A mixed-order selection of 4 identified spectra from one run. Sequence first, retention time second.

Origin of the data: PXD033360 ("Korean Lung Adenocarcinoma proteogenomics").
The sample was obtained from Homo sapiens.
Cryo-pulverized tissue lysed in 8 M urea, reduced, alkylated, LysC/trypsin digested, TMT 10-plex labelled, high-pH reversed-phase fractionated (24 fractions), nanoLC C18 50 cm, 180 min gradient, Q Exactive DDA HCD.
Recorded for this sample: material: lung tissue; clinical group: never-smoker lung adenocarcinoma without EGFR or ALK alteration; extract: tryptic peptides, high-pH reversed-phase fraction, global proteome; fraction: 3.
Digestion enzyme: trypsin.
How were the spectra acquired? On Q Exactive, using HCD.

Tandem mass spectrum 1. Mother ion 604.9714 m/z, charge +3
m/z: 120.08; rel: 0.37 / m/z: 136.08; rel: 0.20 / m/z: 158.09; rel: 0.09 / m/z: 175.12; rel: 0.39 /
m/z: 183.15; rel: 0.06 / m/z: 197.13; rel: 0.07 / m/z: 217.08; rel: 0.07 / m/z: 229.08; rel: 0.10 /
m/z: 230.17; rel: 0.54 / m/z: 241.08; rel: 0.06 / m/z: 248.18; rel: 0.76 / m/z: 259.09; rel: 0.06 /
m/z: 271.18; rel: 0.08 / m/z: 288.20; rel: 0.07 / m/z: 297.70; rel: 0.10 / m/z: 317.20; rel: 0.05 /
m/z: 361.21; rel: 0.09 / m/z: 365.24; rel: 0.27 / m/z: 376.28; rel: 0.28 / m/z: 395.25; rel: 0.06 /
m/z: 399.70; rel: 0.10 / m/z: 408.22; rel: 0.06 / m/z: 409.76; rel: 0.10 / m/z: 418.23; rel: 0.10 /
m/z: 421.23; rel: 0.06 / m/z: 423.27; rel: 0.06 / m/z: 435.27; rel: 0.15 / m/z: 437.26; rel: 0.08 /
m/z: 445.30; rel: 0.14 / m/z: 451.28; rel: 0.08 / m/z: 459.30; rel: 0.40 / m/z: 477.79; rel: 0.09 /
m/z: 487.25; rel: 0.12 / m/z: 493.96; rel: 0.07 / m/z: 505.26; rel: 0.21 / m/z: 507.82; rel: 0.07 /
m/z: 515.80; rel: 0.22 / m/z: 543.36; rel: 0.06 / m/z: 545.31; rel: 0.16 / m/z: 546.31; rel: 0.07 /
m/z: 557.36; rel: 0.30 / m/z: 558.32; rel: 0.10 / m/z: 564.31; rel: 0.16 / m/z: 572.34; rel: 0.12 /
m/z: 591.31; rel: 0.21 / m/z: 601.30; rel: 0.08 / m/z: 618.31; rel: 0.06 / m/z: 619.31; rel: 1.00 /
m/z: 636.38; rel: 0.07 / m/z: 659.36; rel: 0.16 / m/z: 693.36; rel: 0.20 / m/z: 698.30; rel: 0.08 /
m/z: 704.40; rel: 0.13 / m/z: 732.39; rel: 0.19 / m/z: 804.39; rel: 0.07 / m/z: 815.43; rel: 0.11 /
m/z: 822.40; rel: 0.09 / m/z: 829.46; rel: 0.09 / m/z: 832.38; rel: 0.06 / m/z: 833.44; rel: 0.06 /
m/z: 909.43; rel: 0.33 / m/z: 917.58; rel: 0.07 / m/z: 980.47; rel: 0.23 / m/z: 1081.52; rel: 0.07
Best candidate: [+229.1629]-MGSNLTASEEEFLR (firm)
Identified fragments:
m/z: 120.08; rel: 0.37; ion: imm(F) / m/z: 136.08; rel: 0.20; ion: unknown / m/z: 158.09; rel: 0.09; ion: y1-NH3 / m/z: 175.12; rel: 0.39; ion: y1 /
m/z: 183.15; rel: 0.06; ion: unknown / m/z: 197.13; rel: 0.07; ion: unknown / m/z: 217.08; rel: 0.07; ion: int(SE) / m/z: 229.08; rel: 0.10; ion: unknown /
m/z: 230.17; rel: 0.54; ion: whole tag / m/z: 241.08; rel: 0.06; ion: int(EE-H2O) / m/z: 248.18; rel: 0.76; ion: unknown / m/z: 259.09; rel: 0.06; ion: int(EE) /
m/z: 271.18; rel: 0.08; ion: y2-NH3 / m/z: 288.20; rel: 0.07; ion: y2 / m/z: 297.70; rel: 0.10; ion: unknown / m/z: 317.20; rel: 0.05; ion: unknown /
m/z: 361.21; rel: 0.09; ion: b1 / m/z: 365.24; rel: 0.27; ion: unknown / m/z: 376.28; rel: 0.28; ion: unknown / m/z: 395.25; rel: 0.06; ion: unknown /
m/z: 399.70; rel: 0.10; ion: unknown / m/z: 408.22; rel: 0.06; ion: unknown / m/z: 409.76; rel: 0.10; ion: unknown / m/z: 418.23; rel: 0.10; ion: b2 /
m/z: 421.23; rel: 0.06; ion: unknown / m/z: 423.27; rel: 0.06; ion: unknown / m/z: 435.27; rel: 0.15; ion: y3 / m/z: 437.26; rel: 0.08; ion: unknown /
m/z: 445.30; rel: 0.14; ion: unknown / m/z: 451.28; rel: 0.08; ion: unknown / m/z: 459.30; rel: 0.40; ion: unknown / m/z: 477.79; rel: 0.09; ion: unknown /
m/z: 487.25; rel: 0.12; ion: b3-H2O / m/z: 493.96; rel: 0.07; ion: unknown / m/z: 505.26; rel: 0.21; ion: b3 / m/z: 507.82; rel: 0.07; ion: unknown /
m/z: 515.80; rel: 0.22; ion: unknown / m/z: 543.36; rel: 0.06; ion: unknown / m/z: 545.31; rel: 0.16; ion: unknown / m/z: 546.31; rel: 0.07; ion: unknown /
m/z: 557.36; rel: 0.30; ion: unknown / m/z: 558.32; rel: 0.10; ion: unknown / m/z: 564.31; rel: 0.16; ion: y4 / m/z: 572.34; rel: 0.12; ion: unknown /
m/z: 591.31; rel: 0.21; ion: a4 / m/z: 601.30; rel: 0.08; ion: b4-H2O / m/z: 618.31; rel: 0.06; ion: unknown / m/z: 619.31; rel: 1.00; ion: b4 /
m/z: 636.38; rel: 0.07; ion: unknown / m/z: 659.36; rel: 0.16; ion: unknown / m/z: 693.36; rel: 0.20; ion: y5 / m/z: 698.30; rel: 0.08; ion: unknown /
m/z: 704.40; rel: 0.13; ion: a5 / m/z: 732.39; rel: 0.19; ion: b5 / m/z: 804.39; rel: 0.07; ion: y6-H2O / m/z: 815.43; rel: 0.11; ion: b6-H2O /
m/z: 822.40; rel: 0.09; ion: y6 / m/z: 829.46; rel: 0.09; ion: unknown / m/z: 832.38; rel: 0.06; ion: unknown / m/z: 833.44; rel: 0.06; ion: b6 /
m/z: 909.43; rel: 0.33; ion: y7 / m/z: 917.58; rel: 0.07; ion: unknown / m/z: 980.47; rel: 0.23; ion: y8 / m/z: 1081.52; rel: 0.07; ion: y9
Retention time: 148.3 min

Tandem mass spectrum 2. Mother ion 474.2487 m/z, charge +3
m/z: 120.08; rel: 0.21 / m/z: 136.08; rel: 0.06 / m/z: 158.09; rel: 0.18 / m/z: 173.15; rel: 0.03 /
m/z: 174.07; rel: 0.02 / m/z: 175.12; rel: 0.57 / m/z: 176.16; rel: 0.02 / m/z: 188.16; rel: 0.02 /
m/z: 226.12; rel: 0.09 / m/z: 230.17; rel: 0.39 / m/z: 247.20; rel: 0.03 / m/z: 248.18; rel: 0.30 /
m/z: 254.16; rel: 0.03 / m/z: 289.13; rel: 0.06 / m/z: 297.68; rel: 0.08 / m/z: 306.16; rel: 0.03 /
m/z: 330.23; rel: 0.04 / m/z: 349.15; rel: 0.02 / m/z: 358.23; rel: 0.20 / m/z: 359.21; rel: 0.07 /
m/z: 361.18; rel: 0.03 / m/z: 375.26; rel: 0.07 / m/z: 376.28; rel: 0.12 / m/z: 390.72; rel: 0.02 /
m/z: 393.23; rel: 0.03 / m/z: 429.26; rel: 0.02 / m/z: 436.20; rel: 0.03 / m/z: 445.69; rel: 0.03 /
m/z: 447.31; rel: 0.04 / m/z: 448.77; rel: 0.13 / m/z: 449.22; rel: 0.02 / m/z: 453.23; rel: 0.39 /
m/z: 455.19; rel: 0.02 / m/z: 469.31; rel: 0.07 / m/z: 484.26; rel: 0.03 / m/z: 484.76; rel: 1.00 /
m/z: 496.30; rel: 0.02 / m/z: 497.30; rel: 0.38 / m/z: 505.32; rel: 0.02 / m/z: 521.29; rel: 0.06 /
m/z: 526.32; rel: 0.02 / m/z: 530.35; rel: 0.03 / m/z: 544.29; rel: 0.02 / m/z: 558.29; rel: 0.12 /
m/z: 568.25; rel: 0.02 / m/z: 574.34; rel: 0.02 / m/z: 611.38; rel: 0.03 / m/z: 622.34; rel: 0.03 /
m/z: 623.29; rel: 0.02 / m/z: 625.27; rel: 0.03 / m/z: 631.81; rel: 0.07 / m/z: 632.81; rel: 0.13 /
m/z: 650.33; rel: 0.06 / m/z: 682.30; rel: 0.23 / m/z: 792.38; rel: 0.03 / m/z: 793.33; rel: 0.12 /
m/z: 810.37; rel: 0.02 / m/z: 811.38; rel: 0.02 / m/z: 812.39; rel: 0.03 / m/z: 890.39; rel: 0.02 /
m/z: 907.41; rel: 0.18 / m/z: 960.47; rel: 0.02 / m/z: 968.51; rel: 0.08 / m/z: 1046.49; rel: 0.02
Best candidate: [+229.1629]-QRPQGGDFMR (firm)
Identified fragments:
m/z: 120.08; rel: 0.21; ion: imm(F) / m/z: 136.08; rel: 0.06; ion: unknown / m/z: 158.09; rel: 0.18; ion: y1-NH3 / m/z: 173.15; rel: 0.03; ion: unknown /
m/z: 174.07; rel: 0.02; ion: unknown / m/z: 175.12; rel: 0.57; ion: y1 / m/z: 176.16; rel: 0.02; ion: unknown / m/z: 188.16; rel: 0.02; ion: unknown /
m/z: 226.12; rel: 0.09; ion: int(PQ) / m/z: 230.17; rel: 0.39; ion: whole tag / m/z: 247.20; rel: 0.03; ion: unknown / m/z: 248.18; rel: 0.30; ion: unknown /
m/z: 254.16; rel: 0.03; ion: int(RP) / m/z: 289.13; rel: 0.06; ion: y2-NH3 / m/z: 297.68; rel: 0.08; ion: b3-NH3²⁺ / m/z: 306.16; rel: 0.03; ion: y2 /
m/z: 330.23; rel: 0.04; ion: a1 / m/z: 349.15; rel: 0.02; ion: unknown / m/z: 358.23; rel: 0.20; ion: b1 / m/z: 359.21; rel: 0.07; ion: unknown /
m/z: 361.18; rel: 0.03; ion: unknown / m/z: 375.26; rel: 0.07; ion: unknown / m/z: 376.28; rel: 0.12; ion: unknown / m/z: 390.72; rel: 0.02; ion: unknown /
m/z: 393.23; rel: 0.03; ion: unknown / m/z: 429.26; rel: 0.02; ion: unknown / m/z: 436.20; rel: 0.03; ion: y3-NH3 / m/z: 445.69; rel: 0.03; ion: y8-NH3²⁺ /
m/z: 447.31; rel: 0.04; ion: unknown / m/z: 448.77; rel: 0.13; ion: unknown / m/z: 449.22; rel: 0.02; ion: unknown / m/z: 453.23; rel: 0.39; ion: y3 /
m/z: 455.19; rel: 0.02; ion: int(PQGGD) / m/z: 469.31; rel: 0.07; ion: unknown / m/z: 484.26; rel: 0.03; ion: unknown / m/z: 484.76; rel: 1.00; ion: b7²⁺ /
m/z: 496.30; rel: 0.02; ion: unknown / m/z: 497.30; rel: 0.38; ion: b2-NH3 / m/z: 505.32; rel: 0.02; ion: unknown / m/z: 521.29; rel: 0.06; ion: unknown /
m/z: 526.32; rel: 0.02; ion: unknown / m/z: 530.35; rel: 0.03; ion: unknown / m/z: 544.29; rel: 0.02; ion: unknown / m/z: 558.29; rel: 0.12; ion: b8²⁺ /
m/z: 568.25; rel: 0.02; ion: y4 / m/z: 574.34; rel: 0.02; ion: unknown / m/z: 611.38; rel: 0.03; ion: b3 / m/z: 622.34; rel: 0.03; ion: unknown /
m/z: 623.29; rel: 0.02; ion: unknown / m/z: 625.27; rel: 0.03; ion: y5 / m/z: 631.81; rel: 0.07; ion: unknown / m/z: 632.81; rel: 0.13; ion: unknown /
m/z: 650.33; rel: 0.06; ion: unknown / m/z: 682.30; rel: 0.23; ion: y6 / m/z: 792.38; rel: 0.03; ion: unknown / m/z: 793.33; rel: 0.12; ion: y7-NH3 /
m/z: 810.37; rel: 0.02; ion: unknown / m/z: 811.38; rel: 0.02; ion: unknown / m/z: 812.39; rel: 0.03; ion: unknown / m/z: 890.39; rel: 0.02; ion: unknown /
m/z: 907.41; rel: 0.18; ion: y8 / m/z: 960.47; rel: 0.02; ion: unknown / m/z: 968.51; rel: 0.08; ion: b7 / m/z: 1046.49; rel: 0.02; ion: unknown
Retention time: 78.4 min

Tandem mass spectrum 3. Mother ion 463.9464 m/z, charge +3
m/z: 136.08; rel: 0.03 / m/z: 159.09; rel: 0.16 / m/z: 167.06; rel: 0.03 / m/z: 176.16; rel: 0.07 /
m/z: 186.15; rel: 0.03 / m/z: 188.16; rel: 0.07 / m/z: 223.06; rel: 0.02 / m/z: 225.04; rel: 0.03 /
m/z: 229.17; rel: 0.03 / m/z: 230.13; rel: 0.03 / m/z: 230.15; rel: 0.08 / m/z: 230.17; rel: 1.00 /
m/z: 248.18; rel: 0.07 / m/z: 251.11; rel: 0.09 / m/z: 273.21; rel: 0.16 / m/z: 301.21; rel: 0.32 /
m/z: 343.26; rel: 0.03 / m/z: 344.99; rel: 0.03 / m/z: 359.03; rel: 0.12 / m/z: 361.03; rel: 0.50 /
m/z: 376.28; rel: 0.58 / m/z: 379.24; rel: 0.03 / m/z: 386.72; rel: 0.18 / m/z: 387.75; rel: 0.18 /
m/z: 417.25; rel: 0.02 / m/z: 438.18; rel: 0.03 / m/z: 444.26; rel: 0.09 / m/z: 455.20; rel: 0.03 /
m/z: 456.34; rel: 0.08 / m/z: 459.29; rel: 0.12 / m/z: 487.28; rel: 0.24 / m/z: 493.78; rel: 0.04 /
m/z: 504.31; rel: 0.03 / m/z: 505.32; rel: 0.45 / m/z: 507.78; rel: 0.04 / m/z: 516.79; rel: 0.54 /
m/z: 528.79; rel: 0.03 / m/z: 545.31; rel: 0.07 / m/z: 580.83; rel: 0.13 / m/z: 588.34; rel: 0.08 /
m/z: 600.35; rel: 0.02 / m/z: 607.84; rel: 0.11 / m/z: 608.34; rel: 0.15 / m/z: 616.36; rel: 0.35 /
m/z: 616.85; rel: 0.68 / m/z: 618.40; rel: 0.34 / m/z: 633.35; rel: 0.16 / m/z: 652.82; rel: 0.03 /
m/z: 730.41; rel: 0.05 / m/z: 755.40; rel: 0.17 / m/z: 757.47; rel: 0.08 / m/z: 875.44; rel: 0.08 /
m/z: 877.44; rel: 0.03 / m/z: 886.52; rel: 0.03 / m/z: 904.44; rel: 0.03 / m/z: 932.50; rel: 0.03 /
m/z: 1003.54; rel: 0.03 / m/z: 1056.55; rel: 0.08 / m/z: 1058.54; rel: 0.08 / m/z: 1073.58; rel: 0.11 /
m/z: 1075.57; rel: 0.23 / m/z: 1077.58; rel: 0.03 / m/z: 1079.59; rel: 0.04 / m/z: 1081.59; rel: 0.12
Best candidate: [+229.1629]-AWERLEK[+229.1629] (firm)
Identified fragments:
m/z: 136.08; rel: 0.03; ion: unknown / m/z: 159.09; rel: 0.16; ion: imm(W) / m/z: 167.06; rel: 0.03; ion: unknown / m/z: 176.16; rel: 0.07; ion: unknown /
m/z: 186.15; rel: 0.03; ion: unknown / m/z: 188.16; rel: 0.07; ion: unknown / m/z: 223.06; rel: 0.02; ion: unknown / m/z: 225.04; rel: 0.03; ion: unknown /
m/z: 229.17; rel: 0.03; ion: unknown / m/z: 230.13; rel: 0.03; ion: unknown / m/z: 230.15; rel: 0.08; ion: unknown / m/z: 230.17; rel: 1.00; ion: whole tag /
m/z: 248.18; rel: 0.07; ion: unknown / m/z: 251.11; rel: 0.09; ion: unknown / m/z: 273.21; rel: 0.16; ion: a1 / m/z: 301.21; rel: 0.32; ion: b1 /
m/z: 343.26; rel: 0.03; ion: unknown / m/z: 344.99; rel: 0.03; ion: unknown / m/z: 359.03; rel: 0.12; ion: unknown / m/z: 361.03; rel: 0.50; ion: unknown /
m/z: 376.28; rel: 0.58; ion: y1 / m/z: 379.24; rel: 0.03; ion: y4-NH3²⁺ / m/z: 386.72; rel: 0.18; ion: b4²⁺ / m/z: 387.75; rel: 0.18; ion: y4²⁺ /
m/z: 417.25; rel: 0.02; ion: unknown / m/z: 438.18; rel: 0.03; ion: unknown / m/z: 444.26; rel: 0.09; ion: unknown / m/z: 455.20; rel: 0.03; ion: unknown /
m/z: 456.34; rel: 0.08; ion: unknown / m/z: 459.29; rel: 0.12; ion: a2 / m/z: 487.28; rel: 0.24; ion: b2 / m/z: 493.78; rel: 0.04; ion: unknown /
m/z: 504.31; rel: 0.03; ion: unknown / m/z: 505.32; rel: 0.45; ion: y2 / m/z: 507.78; rel: 0.04; ion: b6²⁺ / m/z: 516.79; rel: 0.54; ion: unknown /
m/z: 528.79; rel: 0.03; ion: unknown / m/z: 545.31; rel: 0.07; ion: y6²⁺ / m/z: 580.83; rel: 0.13; ion: unknown / m/z: 588.34; rel: 0.08; ion: a3 /
m/z: 600.35; rel: 0.02; ion: unknown / m/z: 607.84; rel: 0.11; ion: unknown / m/z: 608.34; rel: 0.15; ion: unknown / m/z: 616.36; rel: 0.35; ion: unknown /
m/z: 616.85; rel: 0.68; ion: unknown / m/z: 618.40; rel: 0.34; ion: y3 / m/z: 633.35; rel: 0.16; ion: unknown / m/z: 652.82; rel: 0.03; ion: unknown /
m/z: 730.41; rel: 0.05; ion: unknown / m/z: 755.40; rel: 0.17; ion: b4-NH3 / m/z: 757.47; rel: 0.08; ion: y4-NH3 / m/z: 875.44; rel: 0.08; ion: unknown /
m/z: 877.44; rel: 0.03; ion: unknown / m/z: 886.52; rel: 0.03; ion: y5-NH3 / m/z: 904.44; rel: 0.03; ion: unknown / m/z: 932.50; rel: 0.03; ion: unknown /
m/z: 1003.54; rel: 0.03; ion: unknown / m/z: 1056.55; rel: 0.08; ion: unknown / m/z: 1058.54; rel: 0.08; ion: unknown / m/z: 1073.58; rel: 0.11; ion: unknown /
m/z: 1075.57; rel: 0.23; ion: unknown / m/z: 1077.58; rel: 0.03; ion: unknown / m/z: 1079.59; rel: 0.04; ion: unknown / m/z: 1081.59; rel: 0.12; ion: unknown
Retention time: 110.2 min

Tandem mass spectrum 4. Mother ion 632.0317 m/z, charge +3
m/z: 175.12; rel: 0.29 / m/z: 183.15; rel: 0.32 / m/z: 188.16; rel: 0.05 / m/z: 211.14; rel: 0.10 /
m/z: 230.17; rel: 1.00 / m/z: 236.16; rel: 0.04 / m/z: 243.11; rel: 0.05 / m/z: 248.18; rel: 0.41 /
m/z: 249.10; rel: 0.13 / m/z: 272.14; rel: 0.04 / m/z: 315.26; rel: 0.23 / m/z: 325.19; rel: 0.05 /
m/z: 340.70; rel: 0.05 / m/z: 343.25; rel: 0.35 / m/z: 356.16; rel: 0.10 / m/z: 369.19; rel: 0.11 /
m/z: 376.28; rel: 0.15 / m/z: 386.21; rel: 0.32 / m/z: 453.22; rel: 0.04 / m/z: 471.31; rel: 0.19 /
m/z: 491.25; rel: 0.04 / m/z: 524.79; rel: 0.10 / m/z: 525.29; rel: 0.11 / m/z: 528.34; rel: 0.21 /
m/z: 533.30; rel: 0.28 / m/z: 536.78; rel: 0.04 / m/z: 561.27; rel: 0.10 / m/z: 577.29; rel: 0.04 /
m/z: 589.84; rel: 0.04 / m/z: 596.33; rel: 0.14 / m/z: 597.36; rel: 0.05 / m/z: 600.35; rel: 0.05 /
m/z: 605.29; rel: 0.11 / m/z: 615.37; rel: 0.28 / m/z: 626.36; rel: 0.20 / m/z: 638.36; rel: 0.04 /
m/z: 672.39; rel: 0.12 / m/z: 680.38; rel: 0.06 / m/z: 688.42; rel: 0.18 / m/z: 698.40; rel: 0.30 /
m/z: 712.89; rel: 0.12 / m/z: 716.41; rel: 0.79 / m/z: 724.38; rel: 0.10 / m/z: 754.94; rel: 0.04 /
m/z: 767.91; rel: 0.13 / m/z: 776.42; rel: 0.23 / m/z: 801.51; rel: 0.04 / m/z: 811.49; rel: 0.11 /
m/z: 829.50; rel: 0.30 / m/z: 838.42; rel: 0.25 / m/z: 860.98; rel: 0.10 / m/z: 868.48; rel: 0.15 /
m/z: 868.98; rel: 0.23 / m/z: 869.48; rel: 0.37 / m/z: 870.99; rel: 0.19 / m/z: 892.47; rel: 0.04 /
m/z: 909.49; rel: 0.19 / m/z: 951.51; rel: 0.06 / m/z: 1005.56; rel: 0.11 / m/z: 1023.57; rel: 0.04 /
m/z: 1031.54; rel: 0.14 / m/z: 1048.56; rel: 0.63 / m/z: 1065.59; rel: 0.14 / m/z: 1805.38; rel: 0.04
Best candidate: [+229.1629]-IQGSTIPINQARPNR (firm)
Identified fragments:
m/z: 175.12; rel: 0.29; ion: y1 / m/z: 183.15; rel: 0.32; ion: int(IP-CO) / m/z: 188.16; rel: 0.05; ion: unknown / m/z: 211.14; rel: 0.10; ion: int(IP) /
m/z: 230.17; rel: 1.00; ion: whole tag / m/z: 236.16; rel: 0.04; ion: unknown / m/z: 243.11; rel: 0.05; ion: int(NQ) / m/z: 248.18; rel: 0.41; ion: unknown /
m/z: 249.10; rel: 0.13; ion: unknown / m/z: 272.14; rel: 0.04; ion: y2-NH3 / m/z: 315.26; rel: 0.23; ion: a1 / m/z: 325.19; rel: 0.05; ion: int(PIN) /
m/z: 340.70; rel: 0.05; ion: unknown / m/z: 343.25; rel: 0.35; ion: b1 / m/z: 356.16; rel: 0.10; ion: unknown / m/z: 369.19; rel: 0.11; ion: y3-NH3 /
m/z: 376.28; rel: 0.15; ion: unknown / m/z: 386.21; rel: 0.32; ion: y3 / m/z: 453.22; rel: 0.04; ion: unknown / m/z: 471.31; rel: 0.19; ion: b2 /
m/z: 491.25; rel: 0.04; ion: unknown / m/z: 524.79; rel: 0.10; ion: y9-NH3²⁺ / m/z: 525.29; rel: 0.11; ion: y4-NH3 / m/z: 528.34; rel: 0.21; ion: b3 /
m/z: 533.30; rel: 0.28; ion: y9²⁺ / m/z: 536.78; rel: 0.04; ion: unknown / m/z: 561.27; rel: 0.10; ion: unknown / m/z: 577.29; rel: 0.04; ion: unknown /
m/z: 589.84; rel: 0.04; ion: y10²⁺ / m/z: 596.33; rel: 0.14; ion: y5-NH3 / m/z: 597.36; rel: 0.05; ion: b4-H2O / m/z: 600.35; rel: 0.05; ion: unknown /
m/z: 605.29; rel: 0.11; ion: unknown / m/z: 615.37; rel: 0.28; ion: b4 / m/z: 626.36; rel: 0.20; ion: parent-NH3³⁺ / m/z: 638.36; rel: 0.04; ion: unknown /
m/z: 672.39; rel: 0.12; ion: unknown / m/z: 680.38; rel: 0.06; ion: int(PINQAR) / m/z: 688.42; rel: 0.18; ion: a5 / m/z: 698.40; rel: 0.30; ion: b5-H2O /
m/z: 712.89; rel: 0.12; ion: unknown / m/z: 716.41; rel: 0.79; ion: b5 / m/z: 724.38; rel: 0.10; ion: y6-NH3 / m/z: 754.94; rel: 0.04; ion: b12²⁺ /
m/z: 767.91; rel: 0.13; ion: y14-NH3²⁺ / m/z: 776.42; rel: 0.23; ion: y14²⁺ / m/z: 801.51; rel: 0.04; ion: a6 / m/z: 811.49; rel: 0.11; ion: b6-H2O /
m/z: 829.50; rel: 0.30; ion: b6 / m/z: 838.42; rel: 0.25; ion: y7-NH3 / m/z: 860.98; rel: 0.10; ion: unknown / m/z: 868.48; rel: 0.15; ion: unknown /
m/z: 868.98; rel: 0.23; ion: unknown / m/z: 869.48; rel: 0.37; ion: unknown / m/z: 870.99; rel: 0.19; ion: unknown / m/z: 892.47; rel: 0.04; ion: unknown /
m/z: 909.49; rel: 0.19; ion: unknown / m/z: 951.51; rel: 0.06; ion: y8-NH3 / m/z: 1005.56; rel: 0.11; ion: unknown / m/z: 1023.57; rel: 0.04; ion: unknown /
m/z: 1031.54; rel: 0.14; ion: unknown / m/z: 1048.56; rel: 0.63; ion: y9-NH3 / m/z: 1065.59; rel: 0.14; ion: y9 / m/z: 1805.38; rel: 0.04; ion: unknown
Retention time: 100.6 min